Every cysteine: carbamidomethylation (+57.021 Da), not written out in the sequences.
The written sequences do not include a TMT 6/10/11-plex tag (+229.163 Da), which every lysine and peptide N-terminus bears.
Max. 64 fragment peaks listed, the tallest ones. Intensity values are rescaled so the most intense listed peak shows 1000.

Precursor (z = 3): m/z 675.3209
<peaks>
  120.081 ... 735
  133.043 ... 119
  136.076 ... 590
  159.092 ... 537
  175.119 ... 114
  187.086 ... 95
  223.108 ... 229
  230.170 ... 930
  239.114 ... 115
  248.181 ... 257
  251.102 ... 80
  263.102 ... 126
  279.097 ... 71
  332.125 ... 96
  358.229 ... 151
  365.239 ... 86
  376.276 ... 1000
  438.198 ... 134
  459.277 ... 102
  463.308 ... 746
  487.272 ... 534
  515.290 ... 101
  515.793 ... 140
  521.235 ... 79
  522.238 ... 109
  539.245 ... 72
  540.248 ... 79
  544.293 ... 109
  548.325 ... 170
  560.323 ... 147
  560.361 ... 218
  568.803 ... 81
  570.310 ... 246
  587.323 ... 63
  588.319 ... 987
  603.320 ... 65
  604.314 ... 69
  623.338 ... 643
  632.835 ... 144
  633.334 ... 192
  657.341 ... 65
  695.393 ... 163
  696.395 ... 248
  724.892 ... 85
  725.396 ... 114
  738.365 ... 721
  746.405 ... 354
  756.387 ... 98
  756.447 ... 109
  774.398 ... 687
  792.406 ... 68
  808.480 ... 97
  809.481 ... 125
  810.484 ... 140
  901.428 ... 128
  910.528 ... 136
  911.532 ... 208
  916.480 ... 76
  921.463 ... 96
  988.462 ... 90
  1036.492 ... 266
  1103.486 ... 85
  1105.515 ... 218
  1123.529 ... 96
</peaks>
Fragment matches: 120.081 (Imm-F), 133.043 (Imm-C(cam)), 136.076 (Imm-Y), 159.092 (Imm-W), 223.108 (SY-CO internal), 230.170 (tag ion), 251.102 (SY internal), 263.102 (FD internal), 279.097 (YD internal), 358.229 (b2+), 376.276 (y1+), 459.277 (a3+), 463.308 (y2+), 487.272 (b3+), 560.323 (a4+), 570.310 (b4-H2O+), 588.319 (b4+), 623.338 (y3+), 738.365 (y4+), 746.405 (a5+), 756.387 (b5-H2O+), 774.398 (b5+), 901.428 (y5+), 921.463 (b6+), 988.462 (y6+), 1036.492 (b7+), 1103.486 (y7+), 1105.515 (b8-H2O+), 1123.529 (b8+)
Ranked matches:
* GAETWFDSYDCSK | 99%
Modifications: only the fixed ones; Elemental formula: C84[13C]8H132N18[15N]2O29S; Mass error: +0.5 ppm; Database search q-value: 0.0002; From protein: Bis(monoacylglycero)phosphate synthase CLN5 (CLN5, O75503); Protein positions: 221-233

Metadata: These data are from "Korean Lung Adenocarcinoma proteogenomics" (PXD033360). organism=Homo sapiens. The sample: material: lung tissue; clinical group: never-smoker lung adenocarcinoma without EGFR or ALK alteration; extract: tryptic peptides, high-pH reversed-phase fraction, global proteome; fraction: 10. The digesting enzyme was trypsin. The instrument was Q Exactive, and the fragmentation method was HCD.